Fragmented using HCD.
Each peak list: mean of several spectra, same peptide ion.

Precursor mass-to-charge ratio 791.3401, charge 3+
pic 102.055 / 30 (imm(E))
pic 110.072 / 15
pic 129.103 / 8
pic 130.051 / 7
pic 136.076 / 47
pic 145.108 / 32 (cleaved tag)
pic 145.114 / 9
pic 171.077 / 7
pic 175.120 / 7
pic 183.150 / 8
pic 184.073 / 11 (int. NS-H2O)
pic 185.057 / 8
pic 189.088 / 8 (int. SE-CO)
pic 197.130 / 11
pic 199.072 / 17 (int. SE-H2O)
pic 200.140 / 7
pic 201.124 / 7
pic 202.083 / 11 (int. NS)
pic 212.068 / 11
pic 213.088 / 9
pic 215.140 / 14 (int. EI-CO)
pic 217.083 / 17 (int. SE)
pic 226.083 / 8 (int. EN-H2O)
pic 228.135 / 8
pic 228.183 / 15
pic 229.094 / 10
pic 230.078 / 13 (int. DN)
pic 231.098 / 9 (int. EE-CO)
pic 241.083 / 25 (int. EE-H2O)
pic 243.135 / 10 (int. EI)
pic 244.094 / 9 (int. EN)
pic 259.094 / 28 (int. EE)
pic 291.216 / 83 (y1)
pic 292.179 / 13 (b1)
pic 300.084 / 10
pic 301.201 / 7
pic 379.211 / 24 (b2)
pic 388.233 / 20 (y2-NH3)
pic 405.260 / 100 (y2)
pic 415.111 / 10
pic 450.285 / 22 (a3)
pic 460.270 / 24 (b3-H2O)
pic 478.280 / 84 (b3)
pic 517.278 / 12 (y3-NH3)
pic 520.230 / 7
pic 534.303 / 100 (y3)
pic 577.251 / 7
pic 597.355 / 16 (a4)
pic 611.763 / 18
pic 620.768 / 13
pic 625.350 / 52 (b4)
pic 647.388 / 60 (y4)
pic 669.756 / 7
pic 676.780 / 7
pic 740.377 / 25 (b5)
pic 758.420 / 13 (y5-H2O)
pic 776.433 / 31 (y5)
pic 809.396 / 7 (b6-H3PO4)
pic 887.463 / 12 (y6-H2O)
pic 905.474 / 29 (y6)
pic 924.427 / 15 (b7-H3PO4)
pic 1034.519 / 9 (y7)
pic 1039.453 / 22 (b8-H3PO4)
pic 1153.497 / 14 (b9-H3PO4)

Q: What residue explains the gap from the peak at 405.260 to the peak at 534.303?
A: The step is 129.043; glutamate (E) has residue mass 129.043 and matches it.

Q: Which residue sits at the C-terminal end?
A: K, that is, lysine.

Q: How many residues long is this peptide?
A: The peptide is 17 residues long.

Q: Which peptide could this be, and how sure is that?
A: (itraq4)-FSVFDS(ph)DDNSEEEIENK(itraq4), high, 99%